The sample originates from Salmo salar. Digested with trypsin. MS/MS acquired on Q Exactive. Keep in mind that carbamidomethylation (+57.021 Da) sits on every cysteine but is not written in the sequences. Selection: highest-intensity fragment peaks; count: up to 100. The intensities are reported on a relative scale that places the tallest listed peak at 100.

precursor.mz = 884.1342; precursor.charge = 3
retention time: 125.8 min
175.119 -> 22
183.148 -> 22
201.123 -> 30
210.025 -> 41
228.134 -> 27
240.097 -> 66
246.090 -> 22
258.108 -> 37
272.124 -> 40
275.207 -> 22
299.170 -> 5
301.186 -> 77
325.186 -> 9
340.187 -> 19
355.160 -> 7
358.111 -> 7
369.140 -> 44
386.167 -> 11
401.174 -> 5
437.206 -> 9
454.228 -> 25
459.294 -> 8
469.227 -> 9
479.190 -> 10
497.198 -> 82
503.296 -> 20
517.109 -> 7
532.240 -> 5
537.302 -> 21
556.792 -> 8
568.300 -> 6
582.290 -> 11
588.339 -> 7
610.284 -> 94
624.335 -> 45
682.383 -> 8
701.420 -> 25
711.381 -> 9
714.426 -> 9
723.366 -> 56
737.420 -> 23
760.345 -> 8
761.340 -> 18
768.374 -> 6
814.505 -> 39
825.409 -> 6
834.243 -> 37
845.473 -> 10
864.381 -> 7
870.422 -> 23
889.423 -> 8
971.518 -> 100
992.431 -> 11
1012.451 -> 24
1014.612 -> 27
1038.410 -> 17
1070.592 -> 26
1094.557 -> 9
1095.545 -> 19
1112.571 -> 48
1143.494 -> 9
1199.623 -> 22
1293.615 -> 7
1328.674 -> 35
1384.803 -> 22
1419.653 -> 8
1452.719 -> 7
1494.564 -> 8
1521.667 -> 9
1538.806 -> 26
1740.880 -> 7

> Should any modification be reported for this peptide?
Yes, modified as follows: cyclisation to pyroglutamate on the N-terminus.

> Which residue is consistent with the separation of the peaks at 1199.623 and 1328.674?
The peaks are 129.051 apart, matching glutamate (E) with residue mass 129.043.

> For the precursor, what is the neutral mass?
The value is 2649.381 Da, the product of (m/z − 1.00728) and 3.

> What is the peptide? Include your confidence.
1) (-17.03)-QQEQILFKNPLEEVSFISFDKK (confidence 99%)

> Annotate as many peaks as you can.
y2: 275.21
y4: 537.30
y5: 624.34
y6: 737.42
y8: 971.52
y9: 1070.59
y10: 1199.62
y11: 1328.67
y13: 1538.81
b2: 240.10
b3: 369.14
b4: 497.20
b5: 610.28
b6: 723.37
b9: 1112.57
b9^2: 556.79
b4-18: 479.19
b9-18: 1094.56
b9-17: 1095.55
a5: 582.29
int(IS): 201.12
int(QE): 258.11
int(NPL): 325.19
int(PLE): 340.19
int(QEQ): 386.17
int(NPLE): 454.23
int(PLEE): 469.23
int(LFKN): 503.30
int(PLEEV): 568.30

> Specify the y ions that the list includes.
y2, y4, y5, y6, y8, y9, y10, y11 and y13.

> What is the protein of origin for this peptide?
C3/C5 convertase (LOC106563698, A0A1S3L2E5), residues 613 to 634.

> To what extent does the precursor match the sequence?
theoretical_mz=884.1303; error=+4.4 ppm.